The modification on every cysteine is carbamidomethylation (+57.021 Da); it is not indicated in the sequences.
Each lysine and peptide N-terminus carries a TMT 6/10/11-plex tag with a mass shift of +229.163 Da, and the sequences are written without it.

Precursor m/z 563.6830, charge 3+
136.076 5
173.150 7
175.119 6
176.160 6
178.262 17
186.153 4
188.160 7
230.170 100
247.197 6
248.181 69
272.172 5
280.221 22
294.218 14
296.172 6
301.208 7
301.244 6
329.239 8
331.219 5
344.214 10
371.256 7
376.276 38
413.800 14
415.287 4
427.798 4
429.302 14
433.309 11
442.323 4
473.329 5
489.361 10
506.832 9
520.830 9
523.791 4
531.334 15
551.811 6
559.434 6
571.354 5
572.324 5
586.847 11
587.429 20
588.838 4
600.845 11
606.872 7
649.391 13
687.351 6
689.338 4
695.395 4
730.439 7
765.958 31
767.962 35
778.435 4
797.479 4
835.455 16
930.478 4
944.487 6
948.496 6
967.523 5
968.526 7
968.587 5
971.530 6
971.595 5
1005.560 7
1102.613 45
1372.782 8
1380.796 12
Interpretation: KPGLGECLK
Posterior probability: 99%
Modified residues: only the fixed ones
Calculated monoisotopic mass: 1688.0263 Da
Explained intensity: 40%
Neutral mass: 1688.027 Da
Annotated peaks:
136.076 5 ?
173.150 7 ?
175.119 6 ?
176.160 6 ?
178.262 17 ?
186.153 4 ?
188.160 7 ?
230.170 100 whole tag
247.197 6 ?
248.181 69 ?
272.172 5 ?
280.221 22 ?
294.218 14 b1++
296.172 6 ?
301.208 7 ?
301.244 6 ?
329.239 8 ?
331.219 5 ?
344.214 10 ?
371.256 7 b3++
376.276 38 y1
413.800 14 ?
415.287 4 ?
427.798 4 b4++
429.302 14 ?
433.309 11 ?
442.323 4 ?
473.329 5 ?
489.361 10 y2
506.832 9 ?
520.830 9 b6++
523.791 4 ?
531.334 15 ?
551.811 6 y8++
559.434 6 a1
571.354 5 ?
572.324 5 ?
586.847 11 ?
587.429 20 b1
588.838 4 ?
600.845 11 b7++
606.872 7 ?
649.391 13 y3
687.351 6 ?
689.338 4 ?
695.395 4 ?
730.439 7 ?
765.958 31 ?
767.962 35 ?
778.435 4 y4
797.479 4 ?
835.455 16 y5
930.478 4 ?
944.487 6 ?
948.496 6 ?
967.523 5 ?
968.526 7 ?
968.587 5 ?
971.530 6 ?
971.595 5 ?
1005.560 7 y7
1102.613 45 y8
1372.782 8 ?
1380.796 12 ?

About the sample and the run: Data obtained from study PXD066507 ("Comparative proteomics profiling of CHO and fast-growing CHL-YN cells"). Source organism: Cricetulus griseus. Sample conditions: tmt channels: CHO-K1-IgG cells, CHL-YN-IgG cells, lung tissue (triplicates); fraction: 24. The protein sample was treated with trypsin for digestion. Instrument = Orbitrap Fusion Lumos; fragmentation = HCD.